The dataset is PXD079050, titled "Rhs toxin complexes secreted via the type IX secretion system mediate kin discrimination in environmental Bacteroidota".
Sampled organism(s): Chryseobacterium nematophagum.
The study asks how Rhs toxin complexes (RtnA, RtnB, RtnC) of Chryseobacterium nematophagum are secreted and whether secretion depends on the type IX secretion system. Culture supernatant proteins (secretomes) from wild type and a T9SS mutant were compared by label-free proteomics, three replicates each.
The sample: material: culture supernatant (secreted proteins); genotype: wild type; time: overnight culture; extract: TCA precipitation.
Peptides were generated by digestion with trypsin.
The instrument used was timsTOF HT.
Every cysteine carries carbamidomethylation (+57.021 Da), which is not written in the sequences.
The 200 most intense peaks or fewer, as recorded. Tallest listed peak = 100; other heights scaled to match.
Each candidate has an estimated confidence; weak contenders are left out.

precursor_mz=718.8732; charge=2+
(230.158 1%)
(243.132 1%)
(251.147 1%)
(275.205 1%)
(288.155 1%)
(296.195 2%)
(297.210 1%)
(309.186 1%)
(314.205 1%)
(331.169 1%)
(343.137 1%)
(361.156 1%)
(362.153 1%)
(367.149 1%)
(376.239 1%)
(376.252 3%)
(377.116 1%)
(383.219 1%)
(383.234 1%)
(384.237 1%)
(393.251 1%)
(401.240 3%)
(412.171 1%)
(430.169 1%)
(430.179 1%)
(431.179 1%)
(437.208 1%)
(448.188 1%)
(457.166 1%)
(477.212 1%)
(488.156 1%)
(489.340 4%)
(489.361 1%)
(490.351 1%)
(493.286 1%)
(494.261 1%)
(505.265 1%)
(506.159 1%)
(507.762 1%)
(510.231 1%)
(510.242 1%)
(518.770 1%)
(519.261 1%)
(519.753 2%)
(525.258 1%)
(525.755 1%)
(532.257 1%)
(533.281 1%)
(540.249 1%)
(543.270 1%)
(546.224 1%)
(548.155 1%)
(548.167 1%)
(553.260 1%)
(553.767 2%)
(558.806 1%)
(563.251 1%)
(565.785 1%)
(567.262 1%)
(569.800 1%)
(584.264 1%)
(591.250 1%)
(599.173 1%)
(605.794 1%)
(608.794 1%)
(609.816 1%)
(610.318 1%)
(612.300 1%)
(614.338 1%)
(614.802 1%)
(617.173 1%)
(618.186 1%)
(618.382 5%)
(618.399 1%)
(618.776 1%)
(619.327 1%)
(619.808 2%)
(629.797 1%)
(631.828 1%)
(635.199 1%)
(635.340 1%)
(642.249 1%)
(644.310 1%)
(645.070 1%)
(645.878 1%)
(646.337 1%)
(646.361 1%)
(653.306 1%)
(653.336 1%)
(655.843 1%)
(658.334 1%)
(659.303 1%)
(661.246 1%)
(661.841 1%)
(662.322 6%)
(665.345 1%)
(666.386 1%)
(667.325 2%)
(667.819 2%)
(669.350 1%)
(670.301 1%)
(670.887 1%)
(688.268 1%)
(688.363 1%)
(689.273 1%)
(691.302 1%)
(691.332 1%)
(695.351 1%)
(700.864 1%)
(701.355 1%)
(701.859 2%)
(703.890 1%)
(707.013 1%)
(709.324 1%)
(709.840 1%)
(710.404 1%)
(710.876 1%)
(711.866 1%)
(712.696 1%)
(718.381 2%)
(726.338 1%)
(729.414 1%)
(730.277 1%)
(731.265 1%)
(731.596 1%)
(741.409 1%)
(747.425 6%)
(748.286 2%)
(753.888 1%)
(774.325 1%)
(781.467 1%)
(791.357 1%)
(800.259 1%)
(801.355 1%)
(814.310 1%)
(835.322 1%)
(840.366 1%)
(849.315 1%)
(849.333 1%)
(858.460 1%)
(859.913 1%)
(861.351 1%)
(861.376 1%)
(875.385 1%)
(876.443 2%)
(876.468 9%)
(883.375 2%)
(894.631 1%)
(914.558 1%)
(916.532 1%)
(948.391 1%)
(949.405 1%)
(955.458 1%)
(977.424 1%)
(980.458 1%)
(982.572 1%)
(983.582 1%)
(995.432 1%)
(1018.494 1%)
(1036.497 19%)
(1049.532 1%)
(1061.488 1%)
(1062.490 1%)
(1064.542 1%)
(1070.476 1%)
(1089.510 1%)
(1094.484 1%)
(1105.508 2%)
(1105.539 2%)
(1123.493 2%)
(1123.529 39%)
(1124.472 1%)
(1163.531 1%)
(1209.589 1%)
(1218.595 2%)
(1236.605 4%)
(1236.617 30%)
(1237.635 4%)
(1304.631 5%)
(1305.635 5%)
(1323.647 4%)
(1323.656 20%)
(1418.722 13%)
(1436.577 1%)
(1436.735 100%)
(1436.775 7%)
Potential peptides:
1. LSLSCEEELTKK, very strong, 99%
Modified residues: only the fixed ones
Elemental formula: C60H105N15O23S
Matched intensity: 58%
Backbone bonds with an ion: 10 of 11
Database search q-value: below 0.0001
Order not shown by the fragments: none
Annotated peaks: 1436.735 = precursor, 1123.529 = y9, 1236.617 = y10, 1036.497 = y8, 876.468 = y7, 662.322 = y11 2+, 747.425 = y6, 618.382 = y5, 489.340 = y4, 1323.647 = y11, 376.252 = y3, 401.240 = b4, 296.195 = b3-H2O, 1218.595 = y10-H2O, 448.188 = internal SLSC, 1018.494 = y8-H2O, 548.167 = internal CEEE, 506.159 = internal SCEE, 858.460 = y7-H2O, 275.205 = y2, 288.155 = internal SLS, 1061.488 = b9, 314.205 = b3, 948.391 = b8, 729.414 = y6-H2O, 361.156 = internal LSC, 1062.490 = b9 iso1, 243.132 = internal EL, 510.242 = y8-NH3 2+, 553.260 = y9-H2O 2+, 377.116 = internal SCE